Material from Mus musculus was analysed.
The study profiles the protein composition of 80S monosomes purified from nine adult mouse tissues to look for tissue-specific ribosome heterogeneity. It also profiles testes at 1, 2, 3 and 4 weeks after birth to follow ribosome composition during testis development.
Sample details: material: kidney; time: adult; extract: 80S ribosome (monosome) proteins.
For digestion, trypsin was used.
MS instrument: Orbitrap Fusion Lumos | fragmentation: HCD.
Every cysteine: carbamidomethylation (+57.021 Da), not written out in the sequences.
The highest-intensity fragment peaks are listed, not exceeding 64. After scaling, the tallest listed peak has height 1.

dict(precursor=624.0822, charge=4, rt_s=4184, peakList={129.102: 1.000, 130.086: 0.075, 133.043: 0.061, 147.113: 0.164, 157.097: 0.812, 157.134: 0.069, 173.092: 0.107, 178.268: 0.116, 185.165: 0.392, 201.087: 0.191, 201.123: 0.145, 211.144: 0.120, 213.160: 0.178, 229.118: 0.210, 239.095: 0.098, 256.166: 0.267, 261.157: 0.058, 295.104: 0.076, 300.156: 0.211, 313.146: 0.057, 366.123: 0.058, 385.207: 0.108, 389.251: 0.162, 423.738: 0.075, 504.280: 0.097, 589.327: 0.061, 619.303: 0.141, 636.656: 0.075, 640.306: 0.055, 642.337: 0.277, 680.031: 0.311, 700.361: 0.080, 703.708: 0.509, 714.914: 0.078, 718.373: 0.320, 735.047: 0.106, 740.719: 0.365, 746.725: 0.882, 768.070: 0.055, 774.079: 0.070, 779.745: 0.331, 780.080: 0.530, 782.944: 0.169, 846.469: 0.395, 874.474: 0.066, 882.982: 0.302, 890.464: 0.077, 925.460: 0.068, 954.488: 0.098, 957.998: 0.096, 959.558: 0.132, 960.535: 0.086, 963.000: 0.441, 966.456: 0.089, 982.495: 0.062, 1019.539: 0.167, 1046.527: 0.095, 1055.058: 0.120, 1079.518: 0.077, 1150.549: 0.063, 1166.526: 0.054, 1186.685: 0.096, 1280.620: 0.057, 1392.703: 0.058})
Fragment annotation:
129.102	a1
130.086	y1-17
133.043	imm C(cam)
147.113	y1
157.097	b1
173.092	internal-EA-28
201.087	internal-EA
201.123	internal-VE-28
229.118	internal-VE
256.166	b2
300.156	internal-VEA
385.207	b3
389.251	y3
423.738	y7(2+)
504.280	y4
619.303	y5
642.337	y16(3+)
680.031	y17(3+)
700.361	y6-18
703.708	y18(3+)
718.373	y6
746.725	y19(3+)
779.745	y20(3+)
780.080	y20(3+) isotope
782.944	y13(2+)
846.469	y7
874.474	y15-17(2+)
882.982	y15(2+)
954.488	y16-17(2+)
959.558	y8
963.000	y16(2+)
1019.539	y17(2+)
1055.058	y18(2+)
1186.685	y10
Proposed peptide: [+43.0058]-LVEALCAEHQINLIKVDDNKK
Probability: 0.75